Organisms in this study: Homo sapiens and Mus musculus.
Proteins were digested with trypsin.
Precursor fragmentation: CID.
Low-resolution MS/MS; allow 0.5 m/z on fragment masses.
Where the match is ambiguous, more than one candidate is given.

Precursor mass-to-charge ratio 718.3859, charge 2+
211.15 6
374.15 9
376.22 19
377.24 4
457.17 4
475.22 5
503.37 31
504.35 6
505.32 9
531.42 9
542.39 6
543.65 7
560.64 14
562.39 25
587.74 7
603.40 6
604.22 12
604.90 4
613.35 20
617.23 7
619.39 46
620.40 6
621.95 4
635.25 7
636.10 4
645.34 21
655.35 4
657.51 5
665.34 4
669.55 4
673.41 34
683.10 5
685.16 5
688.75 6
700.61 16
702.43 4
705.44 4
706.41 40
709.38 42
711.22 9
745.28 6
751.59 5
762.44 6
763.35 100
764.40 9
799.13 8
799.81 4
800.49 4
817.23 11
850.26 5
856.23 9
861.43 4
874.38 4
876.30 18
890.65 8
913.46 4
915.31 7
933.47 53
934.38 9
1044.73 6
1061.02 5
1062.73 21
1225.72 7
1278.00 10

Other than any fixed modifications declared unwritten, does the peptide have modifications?
Yes, it is modified: a TMT 6/10/11-plex tag on K12.

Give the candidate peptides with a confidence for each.
PLYEGLGSGGEK[+229.1629]
Assignment confidence: 99%

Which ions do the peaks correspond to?
211.15	b2
374.15	b3
376.22	y1
377.24	y1 M+1
475.22	a4
503.37	b4
504.35	b4 M+1
505.32	y2
542.39	b5-H2O
562.39	y3
613.35	y10 2+
619.39	y4
620.40	y4 M+1
645.34	a6
655.35	b6-H2O
673.41	b6
702.43	a7
706.41	y5
709.38	precursor-H2O 2+
745.28	y6-H2O
763.35	y6
764.40	y6 M+1
817.23	b8
856.23	b9-H2O
874.38	b9
876.30	y7
913.46	b10-H2O
933.47	y8
934.38	y8 M+1
1062.73	y9
1225.72	y10